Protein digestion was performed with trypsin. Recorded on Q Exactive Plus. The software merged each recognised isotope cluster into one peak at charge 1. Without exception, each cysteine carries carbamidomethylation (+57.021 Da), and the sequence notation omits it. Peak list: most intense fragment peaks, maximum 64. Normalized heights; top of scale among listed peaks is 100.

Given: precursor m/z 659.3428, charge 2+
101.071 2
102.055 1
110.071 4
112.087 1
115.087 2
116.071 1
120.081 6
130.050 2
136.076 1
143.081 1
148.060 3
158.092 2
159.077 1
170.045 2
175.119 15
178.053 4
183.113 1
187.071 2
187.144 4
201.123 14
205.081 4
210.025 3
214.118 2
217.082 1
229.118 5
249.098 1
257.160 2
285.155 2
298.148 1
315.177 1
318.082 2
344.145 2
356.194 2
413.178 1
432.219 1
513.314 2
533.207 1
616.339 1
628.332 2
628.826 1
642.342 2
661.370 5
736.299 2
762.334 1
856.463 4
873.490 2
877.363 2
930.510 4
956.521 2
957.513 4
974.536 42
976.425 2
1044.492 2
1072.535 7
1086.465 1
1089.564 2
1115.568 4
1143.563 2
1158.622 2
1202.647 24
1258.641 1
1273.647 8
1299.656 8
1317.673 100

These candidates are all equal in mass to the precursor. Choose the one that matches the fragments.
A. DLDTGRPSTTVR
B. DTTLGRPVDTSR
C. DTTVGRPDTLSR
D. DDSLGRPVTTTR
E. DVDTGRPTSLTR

It's A: DLDTGRPSTTVR. b and y ions with a match: 9 for A, 4 for B, 4 for C, 3 for D and 3 for E.

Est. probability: 0.99
Fragment matches:
y1 175.119
y8 873.490
y9 974.536
y10 1089.564
y11 1202.647
b2 229.118
b3 344.145
b10 1044.492
b11 1143.563
y1-NH3 158.092
y2-NH3 257.160
y8-NH3 856.463
y9-H2O 956.521
y9-NH3 957.513
y10-NH3 1072.535
a2 201.123
a11 1115.568
precursor 1317.673
int TGR 315.177
imm(R-NH3) 112.087